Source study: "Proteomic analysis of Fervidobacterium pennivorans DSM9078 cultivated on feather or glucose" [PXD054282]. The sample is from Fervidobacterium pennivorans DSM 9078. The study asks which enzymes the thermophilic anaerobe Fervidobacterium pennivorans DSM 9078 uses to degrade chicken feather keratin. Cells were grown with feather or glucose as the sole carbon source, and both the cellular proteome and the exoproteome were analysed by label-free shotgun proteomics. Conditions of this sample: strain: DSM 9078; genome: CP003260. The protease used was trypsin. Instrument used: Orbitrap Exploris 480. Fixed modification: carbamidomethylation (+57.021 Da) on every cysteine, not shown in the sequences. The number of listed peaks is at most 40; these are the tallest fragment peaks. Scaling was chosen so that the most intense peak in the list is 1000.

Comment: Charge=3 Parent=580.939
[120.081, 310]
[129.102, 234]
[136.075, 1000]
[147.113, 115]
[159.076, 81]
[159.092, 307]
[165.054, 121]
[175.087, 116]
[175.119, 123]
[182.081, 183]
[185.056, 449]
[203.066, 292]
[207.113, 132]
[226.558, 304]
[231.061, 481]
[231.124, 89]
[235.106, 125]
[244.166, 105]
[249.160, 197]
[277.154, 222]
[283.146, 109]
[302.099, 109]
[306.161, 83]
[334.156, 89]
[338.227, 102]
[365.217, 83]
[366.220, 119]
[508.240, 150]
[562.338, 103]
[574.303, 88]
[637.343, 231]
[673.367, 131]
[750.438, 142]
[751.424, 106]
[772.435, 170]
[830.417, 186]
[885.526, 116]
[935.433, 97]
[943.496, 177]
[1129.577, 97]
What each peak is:
182.081  y1 +Y
508.240  y5
830.417  y8 +GKH
943.496  y9 +L
1129.577  y10 +W
231.061  b2 +DD
302.099  b3 +A
203.066  a2
159.076  internal GT
207.113  internal AY-28
235.106  internal AY
306.161  internal FW-28
334.156  internal FW
120.081  imm(F)
136.075  imm(Y)
159.092  imm(W)
Putative IDs:
1. DDAYFWLGKHPAGTY | 99%
Modifications: none
Molecular formula: C83H109N19O23
Monoisotopic mass: 1739.7944 Da
Bond coverage: 7 of 14
From protein: DUF4382 domain-containing protein (Ferpe_0803, H9UBM6)
Location: 251-265
Measured neutral mass: 1739.795 Da
Residues the ladder does not order: Y4-F5, G8-H10, P11-T14